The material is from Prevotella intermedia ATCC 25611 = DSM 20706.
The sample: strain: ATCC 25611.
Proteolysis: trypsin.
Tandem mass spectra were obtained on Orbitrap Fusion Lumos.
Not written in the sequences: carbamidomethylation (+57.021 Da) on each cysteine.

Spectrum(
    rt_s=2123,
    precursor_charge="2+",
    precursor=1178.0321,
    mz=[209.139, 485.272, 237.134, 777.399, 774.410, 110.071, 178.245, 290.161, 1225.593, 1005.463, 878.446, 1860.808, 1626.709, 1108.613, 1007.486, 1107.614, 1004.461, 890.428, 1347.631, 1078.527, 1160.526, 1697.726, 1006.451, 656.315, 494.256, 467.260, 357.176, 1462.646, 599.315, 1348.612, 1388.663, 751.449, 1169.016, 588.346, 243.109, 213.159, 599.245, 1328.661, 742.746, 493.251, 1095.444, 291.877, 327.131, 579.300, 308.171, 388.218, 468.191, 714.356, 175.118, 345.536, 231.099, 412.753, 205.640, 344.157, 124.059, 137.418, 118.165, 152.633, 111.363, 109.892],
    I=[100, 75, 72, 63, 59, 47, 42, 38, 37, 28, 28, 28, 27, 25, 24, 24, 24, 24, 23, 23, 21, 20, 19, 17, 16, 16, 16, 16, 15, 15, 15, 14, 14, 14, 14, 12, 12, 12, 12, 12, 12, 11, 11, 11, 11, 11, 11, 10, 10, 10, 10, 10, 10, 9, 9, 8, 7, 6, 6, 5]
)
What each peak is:
mz,ion
243.11,b2
327.13,b3-NH3
344.16,b3
579.30,y5
599.25,b6-NH3
777.40,y7
878.45,y8
1006.45,y18++
1007.49,y9
1078.53,y10
1169.02,p-H2O++
1225.59,y11
1388.66,y12
1860.81,b17-NH3
Suggested sequence: QNTANSSTYYFAETPTTTTEK
Chance of being right: 0.90
Monoisotopic mass: 2354.0550 Da
Precursor error: -2.3 ppm
Bond coverage: 9 of 20
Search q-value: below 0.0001
Neutral mass: 2354.050 Da